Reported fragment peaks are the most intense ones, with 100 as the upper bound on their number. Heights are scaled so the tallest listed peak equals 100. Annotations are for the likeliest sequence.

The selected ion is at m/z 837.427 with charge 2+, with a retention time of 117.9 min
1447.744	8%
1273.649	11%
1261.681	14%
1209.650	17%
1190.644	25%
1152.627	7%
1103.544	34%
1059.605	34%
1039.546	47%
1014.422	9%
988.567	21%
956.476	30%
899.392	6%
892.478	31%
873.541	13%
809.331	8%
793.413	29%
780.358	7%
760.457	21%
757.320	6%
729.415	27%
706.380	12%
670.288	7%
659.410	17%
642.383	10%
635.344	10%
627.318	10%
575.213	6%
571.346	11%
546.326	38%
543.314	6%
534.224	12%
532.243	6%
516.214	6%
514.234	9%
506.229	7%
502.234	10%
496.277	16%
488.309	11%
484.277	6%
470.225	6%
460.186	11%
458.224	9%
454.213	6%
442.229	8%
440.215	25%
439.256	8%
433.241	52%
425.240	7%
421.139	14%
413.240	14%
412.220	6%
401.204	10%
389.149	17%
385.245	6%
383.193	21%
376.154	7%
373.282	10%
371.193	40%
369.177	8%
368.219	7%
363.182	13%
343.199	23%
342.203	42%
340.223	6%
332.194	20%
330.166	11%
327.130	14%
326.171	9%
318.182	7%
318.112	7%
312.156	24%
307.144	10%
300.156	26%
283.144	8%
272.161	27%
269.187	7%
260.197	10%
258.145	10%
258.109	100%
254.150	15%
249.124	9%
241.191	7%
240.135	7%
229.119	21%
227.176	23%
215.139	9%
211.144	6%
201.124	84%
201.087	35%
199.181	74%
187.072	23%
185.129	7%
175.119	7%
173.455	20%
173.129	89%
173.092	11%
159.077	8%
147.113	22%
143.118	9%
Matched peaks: y1 +K 147.113; y2 +I 260.197; y3 +L 373.282; y4 +D 488.309; y5 +M[Oxidation] 635.344; y6 +A 706.380; y7 +S 793.413; y8 +Y 956.476; y9 +F 1103.544; y11 +GI 1273.649; b2 +SI 201.124; b3 +A 272.161; b4 +E 401.204; b5 +G 458.224; y5-64 571.346; y6-64 642.383; y7-64 729.415; y8-64 892.478; y8-17(2+) 470.225; y9-64 1039.546; y10-64 1152.627; y11-64 1209.650; b3-18 254.150; b4-18 383.193; b5-18 440.215; a2 173.129; int. AEG 258.109; int. EGI 300.156; int. GIF 318.182; int. DLI 342.203; int. IAEG 371.193; int. M[Oxidation]DL 376.154; int. SAM[Oxidation]D 421.139
Putative peptide: SIAEGIFYSAM[Oxidation]DLIK
Certainty: 0.99
PTMs: oxidation on M11 | Intensity explained: 48% | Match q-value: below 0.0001 | Species: Fusobacterium nucleatum | Order not fixed by the main ion series: S1-I2

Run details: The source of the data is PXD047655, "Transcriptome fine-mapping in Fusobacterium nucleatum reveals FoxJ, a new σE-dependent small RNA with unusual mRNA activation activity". Organism(s): Fusobacterium nucleatum subsp. nucleatum ATCC 23726. Recorded for this sample: strain: ATCC 23726; material: cells; genome: NZ_CP028109.1. Enzyme used for proteolysis: trypsin. Fragmentation by HCD; spectra measured on Orbitrap Fusion.